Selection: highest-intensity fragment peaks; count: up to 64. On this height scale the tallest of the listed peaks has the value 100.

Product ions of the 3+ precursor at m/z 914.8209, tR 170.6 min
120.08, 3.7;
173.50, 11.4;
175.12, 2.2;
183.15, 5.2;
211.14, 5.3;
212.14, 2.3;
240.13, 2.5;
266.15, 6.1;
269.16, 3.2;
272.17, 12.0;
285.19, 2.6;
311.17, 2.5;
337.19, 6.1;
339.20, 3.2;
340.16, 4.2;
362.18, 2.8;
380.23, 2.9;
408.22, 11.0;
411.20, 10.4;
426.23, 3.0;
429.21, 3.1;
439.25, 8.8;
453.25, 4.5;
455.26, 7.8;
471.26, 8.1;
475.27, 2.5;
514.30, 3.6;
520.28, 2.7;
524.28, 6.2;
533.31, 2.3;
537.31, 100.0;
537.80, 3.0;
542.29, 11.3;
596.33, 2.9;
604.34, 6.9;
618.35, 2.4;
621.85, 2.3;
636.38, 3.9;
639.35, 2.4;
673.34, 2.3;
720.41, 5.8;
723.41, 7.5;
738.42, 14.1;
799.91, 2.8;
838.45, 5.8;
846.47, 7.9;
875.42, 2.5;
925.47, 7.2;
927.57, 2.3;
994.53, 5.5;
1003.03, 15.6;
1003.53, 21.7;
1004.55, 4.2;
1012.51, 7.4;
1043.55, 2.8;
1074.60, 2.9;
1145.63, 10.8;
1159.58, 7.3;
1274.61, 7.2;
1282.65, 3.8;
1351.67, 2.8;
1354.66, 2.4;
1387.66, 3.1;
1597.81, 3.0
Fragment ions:
  120.08 imm F
  175.12 y1
  183.15 internal-PL-CO
  211.14 internal-PL
  240.13 internal-AAP
  266.15 internal-PPA
  269.16 y5^2
  272.17 y2
  311.17 internal-PAAA
  337.19 internal-PPAA
  339.20 internal-AAPV
  408.22 internal-PPAAA
  439.25 internal-PLLD
  453.25 b6-H2O
  471.26 b6
  514.30 a7
  520.28 y5-NH3
  524.28 b7-H2O
  533.31 internal-PVPPAA
  537.31 y5
  542.29 b7
  636.38 y6
  639.35 b8
  720.41 b9-H2O
  723.41 y7
  738.42 b9
  838.45 y8
  925.47 y9
  994.53 y20-NH3^2
  1003.03 y20^2
  1003.53 y20^2 M+1
  1012.51 y10
  1043.55 y21-H2O^2
  1074.60 b13
  1145.63 b14
  1159.58 y11
  1274.61 y12
  1387.66 y13
  1597.81 y15
Assignment: AAGLSAAPVPPAAAPLLDFSSDSVPPAPR (prob. 0.99)
Modifications: none | Monoisotopic mass: 2741.4388 Da | Error: +0.7 ppm | Cleavages seen: 17 of 28 | Protein: Reticulon-4 (Rtn4, Q99P72) | Taxon: Mus musculus | Observed mass: 2741.441 Da

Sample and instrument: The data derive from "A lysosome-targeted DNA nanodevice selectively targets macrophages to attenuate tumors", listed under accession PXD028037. The specimen is from Mus musculus. The proteins had been digested by trypsin. The instrument in this experiment was Orbitrap Fusion Lumos; ions were fragmented by HCD.